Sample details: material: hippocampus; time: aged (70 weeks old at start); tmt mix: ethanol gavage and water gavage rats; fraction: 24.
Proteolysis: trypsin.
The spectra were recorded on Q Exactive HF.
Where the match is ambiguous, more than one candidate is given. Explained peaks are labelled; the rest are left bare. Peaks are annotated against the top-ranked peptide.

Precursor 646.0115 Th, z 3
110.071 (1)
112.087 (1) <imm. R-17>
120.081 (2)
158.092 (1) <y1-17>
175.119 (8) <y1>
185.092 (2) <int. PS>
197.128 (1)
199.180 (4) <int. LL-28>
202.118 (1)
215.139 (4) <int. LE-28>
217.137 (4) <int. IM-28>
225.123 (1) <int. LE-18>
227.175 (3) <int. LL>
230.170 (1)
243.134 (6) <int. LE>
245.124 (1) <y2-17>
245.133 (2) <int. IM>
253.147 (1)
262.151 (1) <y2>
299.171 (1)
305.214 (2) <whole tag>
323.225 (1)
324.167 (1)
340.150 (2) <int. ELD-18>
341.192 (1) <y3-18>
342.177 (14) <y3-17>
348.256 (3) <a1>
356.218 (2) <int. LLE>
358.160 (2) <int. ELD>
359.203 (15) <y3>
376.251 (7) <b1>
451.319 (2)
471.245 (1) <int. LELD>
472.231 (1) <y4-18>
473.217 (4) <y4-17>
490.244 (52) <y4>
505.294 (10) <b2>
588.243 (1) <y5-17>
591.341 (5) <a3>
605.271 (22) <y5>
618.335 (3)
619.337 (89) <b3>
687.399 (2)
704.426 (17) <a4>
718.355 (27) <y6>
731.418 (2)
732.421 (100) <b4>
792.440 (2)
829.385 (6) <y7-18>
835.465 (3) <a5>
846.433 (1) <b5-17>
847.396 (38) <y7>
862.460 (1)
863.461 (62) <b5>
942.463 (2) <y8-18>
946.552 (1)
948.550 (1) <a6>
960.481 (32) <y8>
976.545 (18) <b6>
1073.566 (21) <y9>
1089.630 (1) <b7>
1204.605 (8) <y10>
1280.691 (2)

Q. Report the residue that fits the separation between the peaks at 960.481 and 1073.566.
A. The match is leucine or isoleucine (L/I): gap 113.085, residue mass 113.084.

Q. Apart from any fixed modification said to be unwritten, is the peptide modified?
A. Modified: yes (a TMTpro tag on the N-terminus).

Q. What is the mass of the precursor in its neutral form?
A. The m/z less the proton mass (1.00728), all multiplied by 3, is 1935.013 Da.

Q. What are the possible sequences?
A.
#1 (tmtpro)-AENIMLLELDMPSR - confident